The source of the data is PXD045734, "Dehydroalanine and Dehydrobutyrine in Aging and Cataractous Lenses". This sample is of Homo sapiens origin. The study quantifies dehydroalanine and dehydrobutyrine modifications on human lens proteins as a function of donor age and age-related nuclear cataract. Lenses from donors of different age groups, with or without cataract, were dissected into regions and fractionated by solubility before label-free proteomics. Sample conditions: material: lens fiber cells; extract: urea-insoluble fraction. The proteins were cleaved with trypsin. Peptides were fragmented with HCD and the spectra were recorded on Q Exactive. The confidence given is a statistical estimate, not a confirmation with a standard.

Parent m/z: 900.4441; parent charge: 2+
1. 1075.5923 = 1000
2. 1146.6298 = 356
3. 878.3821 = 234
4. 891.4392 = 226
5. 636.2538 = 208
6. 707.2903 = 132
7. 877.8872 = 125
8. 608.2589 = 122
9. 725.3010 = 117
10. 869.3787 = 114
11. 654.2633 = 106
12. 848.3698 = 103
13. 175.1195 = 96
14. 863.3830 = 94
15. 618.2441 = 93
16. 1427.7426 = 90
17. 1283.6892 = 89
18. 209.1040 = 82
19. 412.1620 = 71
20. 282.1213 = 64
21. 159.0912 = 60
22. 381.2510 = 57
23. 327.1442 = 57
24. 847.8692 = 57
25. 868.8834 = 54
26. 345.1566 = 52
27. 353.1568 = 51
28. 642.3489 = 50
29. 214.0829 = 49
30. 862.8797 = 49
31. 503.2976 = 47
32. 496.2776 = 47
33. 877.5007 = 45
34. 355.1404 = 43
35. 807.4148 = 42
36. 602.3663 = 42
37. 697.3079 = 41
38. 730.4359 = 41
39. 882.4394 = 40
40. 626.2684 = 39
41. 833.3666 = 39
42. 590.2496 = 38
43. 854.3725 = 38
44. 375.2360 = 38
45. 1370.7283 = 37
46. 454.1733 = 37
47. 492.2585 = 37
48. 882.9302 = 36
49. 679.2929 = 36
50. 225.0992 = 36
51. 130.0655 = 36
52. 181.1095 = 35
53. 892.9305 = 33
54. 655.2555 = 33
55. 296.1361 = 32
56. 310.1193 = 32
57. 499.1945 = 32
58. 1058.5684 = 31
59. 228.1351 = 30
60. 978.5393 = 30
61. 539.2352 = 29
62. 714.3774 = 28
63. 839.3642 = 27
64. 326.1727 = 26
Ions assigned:
175.1195	y1 +R
375.2360	y3 +SI
503.2976	y4 +Q
602.3663	y5 +V
978.5393	y8 +TFQ
1075.5923	y9 +P
1146.6298	y10 +A
1283.6892	y11 +H
642.3489	y11^2
1370.7283	y12 +S
1427.7426	y13 +G
714.3774	y13^2
807.4148	y14^2 +W
654.2633	b5
725.3010	b6 +A
1058.5684	y9-17
355.1404	b2-18
412.1620	b3-18
499.1945	b4-18
636.2538	b5-18
707.2903	b6-18
345.1566	a2
626.2684	a5
697.3079	a6
891.4392	precursor-18^2
181.1095	internal-HA-28
209.1040	internal-HA
225.0992	internal-SH
228.1351	internal-QV
282.1213	internal-GSH
296.1361	internal-SHA
353.1568	internal-GSHA
159.0912	immonium W
Assignment: [Carbamidomethyl]-EWGSHAPTFQVQSIR (about even, 55%); E[Carbamidomethyl]WGSHAPTFQVQSIR (less likely, 30%)
Protein: Beta-crystallin A4 (CRYBA4, P53673)
Protein positions: 178-192
Observed mass: 1798.874 Da